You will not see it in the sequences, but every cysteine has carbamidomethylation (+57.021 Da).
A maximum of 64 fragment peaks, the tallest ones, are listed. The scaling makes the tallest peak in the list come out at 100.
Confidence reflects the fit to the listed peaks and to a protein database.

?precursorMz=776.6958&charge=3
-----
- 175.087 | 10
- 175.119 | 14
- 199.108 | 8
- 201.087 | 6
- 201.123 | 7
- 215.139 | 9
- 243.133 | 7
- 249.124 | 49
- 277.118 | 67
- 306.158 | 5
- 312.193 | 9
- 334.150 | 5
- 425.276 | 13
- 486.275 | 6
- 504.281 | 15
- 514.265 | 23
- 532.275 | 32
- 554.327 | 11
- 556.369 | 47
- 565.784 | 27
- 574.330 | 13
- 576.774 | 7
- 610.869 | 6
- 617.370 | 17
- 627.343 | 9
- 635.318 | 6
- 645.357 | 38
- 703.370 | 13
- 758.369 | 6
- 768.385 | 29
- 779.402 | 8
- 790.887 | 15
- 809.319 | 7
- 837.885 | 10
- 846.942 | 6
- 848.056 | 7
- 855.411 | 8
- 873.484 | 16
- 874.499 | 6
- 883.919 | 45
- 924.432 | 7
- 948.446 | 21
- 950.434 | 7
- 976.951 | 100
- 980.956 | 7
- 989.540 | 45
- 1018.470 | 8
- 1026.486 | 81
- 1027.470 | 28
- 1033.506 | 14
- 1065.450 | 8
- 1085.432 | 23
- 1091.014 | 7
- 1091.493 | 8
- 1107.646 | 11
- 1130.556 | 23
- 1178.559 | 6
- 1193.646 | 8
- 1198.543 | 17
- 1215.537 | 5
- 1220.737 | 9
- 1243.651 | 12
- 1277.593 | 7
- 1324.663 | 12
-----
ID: FEVGEGESLDLPCGLESAIQR and a sodium ion in place of a proton (+21.982 Da), position not fixed by the fragments, probability 0.90
Peak annotations:
175.119,y1
201.123,int(SL)
215.139,int(LE-CO)
243.133,int(LE)
249.124,a2
277.118,b2
565.784,y10²⁺
574.330,y5
703.370,y6
790.887,y14²⁺
855.411,y15²⁺
873.484,y8
883.919,y16²⁺
976.951,y18²⁺
1026.486,y19²⁺
1033.506,y9
1085.432,b10
1091.014,y20²⁺
1130.556,y10
1243.651,y11

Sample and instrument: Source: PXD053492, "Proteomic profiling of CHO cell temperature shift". Species: Cricetulus griseus. Sample details: strain: CHO-K1 (monoclonal antibody producing); material: cells; medium: SFM-II; treatment: 37 °C (no shift). Digest: trypsin. Measured on Orbitrap Eclipse (HCD).